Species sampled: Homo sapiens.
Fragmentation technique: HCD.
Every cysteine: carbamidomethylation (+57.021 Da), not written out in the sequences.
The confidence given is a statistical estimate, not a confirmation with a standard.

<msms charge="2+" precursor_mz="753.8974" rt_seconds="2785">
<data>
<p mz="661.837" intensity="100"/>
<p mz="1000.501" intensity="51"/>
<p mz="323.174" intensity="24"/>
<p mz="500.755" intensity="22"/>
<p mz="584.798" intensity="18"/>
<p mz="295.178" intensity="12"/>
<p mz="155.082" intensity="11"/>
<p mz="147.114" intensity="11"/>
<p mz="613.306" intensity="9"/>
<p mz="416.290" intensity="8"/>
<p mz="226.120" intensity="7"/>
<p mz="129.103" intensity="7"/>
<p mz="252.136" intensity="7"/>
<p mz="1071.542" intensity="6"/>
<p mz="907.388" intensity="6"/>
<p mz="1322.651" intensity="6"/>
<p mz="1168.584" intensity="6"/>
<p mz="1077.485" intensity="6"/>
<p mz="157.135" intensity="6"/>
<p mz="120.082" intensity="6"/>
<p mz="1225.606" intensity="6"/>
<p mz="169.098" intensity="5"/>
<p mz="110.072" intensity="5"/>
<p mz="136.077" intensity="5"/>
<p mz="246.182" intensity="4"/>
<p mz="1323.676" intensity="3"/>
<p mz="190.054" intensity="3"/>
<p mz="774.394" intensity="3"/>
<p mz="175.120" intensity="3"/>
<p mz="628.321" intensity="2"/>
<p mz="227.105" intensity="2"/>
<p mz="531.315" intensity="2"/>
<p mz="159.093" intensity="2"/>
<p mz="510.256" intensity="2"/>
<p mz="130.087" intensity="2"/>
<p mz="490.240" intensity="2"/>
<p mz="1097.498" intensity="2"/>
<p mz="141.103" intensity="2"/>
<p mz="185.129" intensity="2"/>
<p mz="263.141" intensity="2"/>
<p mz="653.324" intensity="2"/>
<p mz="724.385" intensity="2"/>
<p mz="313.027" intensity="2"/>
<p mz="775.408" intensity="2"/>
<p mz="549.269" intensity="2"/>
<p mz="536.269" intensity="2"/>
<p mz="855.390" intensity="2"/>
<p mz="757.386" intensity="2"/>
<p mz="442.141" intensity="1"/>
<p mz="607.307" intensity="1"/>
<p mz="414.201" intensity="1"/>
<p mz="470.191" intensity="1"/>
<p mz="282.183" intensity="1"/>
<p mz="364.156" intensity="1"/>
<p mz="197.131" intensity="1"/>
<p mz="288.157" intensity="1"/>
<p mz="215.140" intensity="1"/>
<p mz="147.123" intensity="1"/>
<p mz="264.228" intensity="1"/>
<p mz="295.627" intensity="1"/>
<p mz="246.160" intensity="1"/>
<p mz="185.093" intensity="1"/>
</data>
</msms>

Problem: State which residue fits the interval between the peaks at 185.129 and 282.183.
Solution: A difference of 97.054 is observed; it matches proline (P), residue mass 97.053.

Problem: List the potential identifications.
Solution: ALPGPAPENEDGLVK [99%]

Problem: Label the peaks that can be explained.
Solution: 147.114 -> y1; 246.182 -> y2; 416.290 -> y4; 531.315 -> y5; 774.394 -> y7; 1000.501 -> y9; 500.755 -> y9 2+; 1071.542 -> y10; 536.269 -> y10 2+; 1168.584 -> y11; 584.798 -> y11 2+; 1225.606 -> y12; 613.306 -> y12 2+; 1322.651 -> y13; 661.837 -> y13 2+; 185.129 -> b2; 282.183 -> b3; 129.103 -> y1-H2O; 130.087 -> y1-NH3; 757.386 -> y7-NH3; 653.324 -> y13-NH3 2+; 157.135 -> a2; 141.103 -> int(PA-CO); 155.082 -> int(PG); 169.098 -> int(PA); 226.120 -> int(GPA); 227.105 -> int(PE); 252.136 -> int(PGP); 323.174 -> int(PGPA); 470.191 -> int(PENE); 549.269 -> int(PGPAPE)